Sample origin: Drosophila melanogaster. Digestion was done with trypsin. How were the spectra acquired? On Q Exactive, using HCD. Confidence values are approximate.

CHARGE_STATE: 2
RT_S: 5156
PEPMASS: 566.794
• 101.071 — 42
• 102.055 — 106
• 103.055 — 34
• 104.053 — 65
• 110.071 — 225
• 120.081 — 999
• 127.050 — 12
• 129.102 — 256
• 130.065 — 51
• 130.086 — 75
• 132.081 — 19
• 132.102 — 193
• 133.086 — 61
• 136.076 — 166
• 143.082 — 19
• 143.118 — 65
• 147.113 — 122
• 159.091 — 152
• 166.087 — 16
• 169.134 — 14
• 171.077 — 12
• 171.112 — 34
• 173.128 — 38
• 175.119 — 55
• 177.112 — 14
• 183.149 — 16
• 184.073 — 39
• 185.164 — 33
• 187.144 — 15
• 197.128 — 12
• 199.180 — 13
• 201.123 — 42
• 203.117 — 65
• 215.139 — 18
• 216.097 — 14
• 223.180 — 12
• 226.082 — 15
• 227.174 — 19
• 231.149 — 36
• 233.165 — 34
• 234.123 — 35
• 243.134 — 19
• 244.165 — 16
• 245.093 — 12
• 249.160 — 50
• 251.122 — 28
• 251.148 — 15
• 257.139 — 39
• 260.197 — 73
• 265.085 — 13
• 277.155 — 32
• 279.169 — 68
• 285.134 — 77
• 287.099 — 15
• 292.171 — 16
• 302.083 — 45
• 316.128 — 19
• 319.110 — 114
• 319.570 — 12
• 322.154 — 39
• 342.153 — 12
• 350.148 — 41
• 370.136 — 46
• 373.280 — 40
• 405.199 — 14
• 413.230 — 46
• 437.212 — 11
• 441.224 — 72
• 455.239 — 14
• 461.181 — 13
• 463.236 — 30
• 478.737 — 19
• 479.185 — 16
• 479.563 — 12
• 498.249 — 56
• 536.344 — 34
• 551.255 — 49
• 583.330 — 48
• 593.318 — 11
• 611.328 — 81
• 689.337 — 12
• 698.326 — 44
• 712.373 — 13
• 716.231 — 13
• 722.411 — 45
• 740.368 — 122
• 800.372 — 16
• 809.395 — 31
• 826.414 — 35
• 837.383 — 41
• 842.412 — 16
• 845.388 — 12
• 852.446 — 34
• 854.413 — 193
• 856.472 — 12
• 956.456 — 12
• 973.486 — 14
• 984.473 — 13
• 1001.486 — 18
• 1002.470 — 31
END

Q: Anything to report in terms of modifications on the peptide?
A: None to report.

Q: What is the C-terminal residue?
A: Leucine or isoleucine, symbol L/I.

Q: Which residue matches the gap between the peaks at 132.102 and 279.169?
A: A residue mass of 147.068, that of phenylalanine (F), matches the observed gap of 147.067.

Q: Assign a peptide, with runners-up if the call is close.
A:
  GVFHGLENFI 0.99

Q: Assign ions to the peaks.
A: imm E at 102.055, imm H at 110.071, imm F at 120.081, a2 at 129.102, y1 at 132.102, int GL-CO at 143.118, int GL at 171.112, int LE-CO at 215.139, int LE at 243.134, int FH-CO at 257.139, y2 at 279.169, int FH at 285.134, int FHG at 342.153, a4 at 413.230, int HGLE at 437.212, b4 at 441.224, int FHGL at 455.239, b5 at 498.249, a6 at 583.330, b6-H2O at 593.318, b6 at 611.328, a7 at 712.373, b7 at 740.368, a8 at 826.414, b8-NH3 at 837.383, b8 at 854.413, a9 at 973.486, b9 at 1001.486

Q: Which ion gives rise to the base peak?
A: Ion imm F is the peak at m/z 120.081: the immonium ion of phenylalanine.

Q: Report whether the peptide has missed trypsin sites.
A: Zero missed sites.